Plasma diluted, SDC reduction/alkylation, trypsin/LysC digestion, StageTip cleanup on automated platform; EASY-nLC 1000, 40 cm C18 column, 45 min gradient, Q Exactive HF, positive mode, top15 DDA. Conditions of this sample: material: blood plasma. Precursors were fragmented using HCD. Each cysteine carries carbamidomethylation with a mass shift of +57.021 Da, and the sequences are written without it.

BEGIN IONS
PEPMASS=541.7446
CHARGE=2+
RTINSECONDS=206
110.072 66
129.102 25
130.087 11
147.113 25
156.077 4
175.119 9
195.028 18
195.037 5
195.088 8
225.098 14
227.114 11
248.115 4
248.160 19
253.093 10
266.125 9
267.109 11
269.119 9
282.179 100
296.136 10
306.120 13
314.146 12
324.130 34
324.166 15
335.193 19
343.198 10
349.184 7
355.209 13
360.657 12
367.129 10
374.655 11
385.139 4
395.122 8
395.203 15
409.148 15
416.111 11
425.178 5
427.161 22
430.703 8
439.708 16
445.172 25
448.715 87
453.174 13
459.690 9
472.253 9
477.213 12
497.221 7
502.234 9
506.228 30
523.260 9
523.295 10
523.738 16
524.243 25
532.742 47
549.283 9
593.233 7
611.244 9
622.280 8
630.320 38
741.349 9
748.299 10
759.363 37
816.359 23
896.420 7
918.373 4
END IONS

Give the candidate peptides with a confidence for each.
ADHEGTHSTK
ID confidence: 0.90

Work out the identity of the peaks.
110.072 -> Imm-H; 129.102 -> y1-H2O; 130.087 -> y1-NH3; 147.113 -> y1; 225.098 -> HS internal; 248.160 -> y2; 253.093 -> DH internal; 267.109 -> HE internal; 296.136 -> a3; 324.130 -> b3; 335.193 -> y3; 374.655 -> b7 2+; 425.178 -> a4; 439.708 -> y8-H2O 2+; 448.715 -> y8 2+; 453.174 -> b4; 459.690 -> b9-H2O 2+; 472.253 -> y4; 497.221 -> y9-H2O 2+; 506.228 -> y9 2+; 532.742 -> p-H2O 2+; 593.233 -> b6-H2O; 611.244 -> b6; 630.320 -> y6; 741.349 -> y7-H2O; 748.299 -> b7; 759.363 -> y7; 896.420 -> y8; 918.373 -> b9-H2O